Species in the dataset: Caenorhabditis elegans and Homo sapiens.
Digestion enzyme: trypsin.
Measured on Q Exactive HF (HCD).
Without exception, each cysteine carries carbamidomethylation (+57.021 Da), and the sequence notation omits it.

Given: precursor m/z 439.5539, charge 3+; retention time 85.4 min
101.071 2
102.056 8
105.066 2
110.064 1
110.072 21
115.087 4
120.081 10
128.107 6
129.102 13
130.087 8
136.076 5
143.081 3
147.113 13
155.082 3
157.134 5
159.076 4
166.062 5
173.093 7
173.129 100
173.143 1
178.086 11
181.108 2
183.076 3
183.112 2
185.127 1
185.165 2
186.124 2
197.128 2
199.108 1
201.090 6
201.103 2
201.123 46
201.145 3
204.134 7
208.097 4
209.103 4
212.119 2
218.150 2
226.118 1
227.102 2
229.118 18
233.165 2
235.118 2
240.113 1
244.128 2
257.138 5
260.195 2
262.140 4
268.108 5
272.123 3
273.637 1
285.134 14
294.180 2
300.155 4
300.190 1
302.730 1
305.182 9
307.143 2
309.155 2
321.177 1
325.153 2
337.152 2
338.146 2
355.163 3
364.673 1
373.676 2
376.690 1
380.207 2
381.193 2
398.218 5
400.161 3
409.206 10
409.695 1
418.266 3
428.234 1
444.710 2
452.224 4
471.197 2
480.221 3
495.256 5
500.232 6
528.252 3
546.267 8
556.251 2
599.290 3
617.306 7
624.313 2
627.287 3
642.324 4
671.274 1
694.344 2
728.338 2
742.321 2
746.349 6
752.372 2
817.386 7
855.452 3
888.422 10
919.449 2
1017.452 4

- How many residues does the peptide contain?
  It has 12 residues.

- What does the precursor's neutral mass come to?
  Multiplying (m/z − 1.00728) by 3 gives a neutral mass of 1315.640 Da.

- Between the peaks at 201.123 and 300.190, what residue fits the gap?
  Observed 99.067, residue mass 99.068, matched to valine (V).

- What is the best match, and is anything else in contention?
  1) SIVEAAEAHFDK: 0.99

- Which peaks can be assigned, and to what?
  147.113  y1 +K
262.140  y2 +D
409.206  y3 +F
546.267  y4 +H
273.637  y4++
617.306  y5 +A
309.155  y5++
746.349  y6 +E
373.676  y6++
817.386  y7 +A
888.422  y8 +A
444.710  y8++
1017.452  y9 +E
201.123  b2 +SI
300.190  b3 +V
528.252  b10++
129.102  y1-H2O
130.087  y1-NH3
244.128  y2-H2O
599.290  y5-H2O
300.155  y5-H2O++
728.338  y6-H2O
364.673  y6-H2O++
500.232  y9-H2O++
183.112  b2-H2O
173.129  a2
115.087  int(AA-CO)
143.081  int(AA)
181.108  int(AH-CO)
209.103  int(AH)
229.118  int(VE)
257.138  int(HF-CO)
272.123  int(EAA)
285.134  int(HF)
338.146  int(EAH)
400.161  int(HFD)
471.197  int(AHFD)
102.056  immonium E
110.072  immonium H
120.081  immonium F

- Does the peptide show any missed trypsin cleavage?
  There are none.

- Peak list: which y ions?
  y1, y2, y3, y4, y5, y6, y7, y8 and y9.

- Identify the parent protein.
  Cardiac phospholamban (CELE_ZK809.8, A5Z2S9, Caenorhabditis elegans), residues 17 to 28.

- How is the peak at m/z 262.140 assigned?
  m/z 262.140 represents y2, namely the last 2 residues (DK), charge 1+.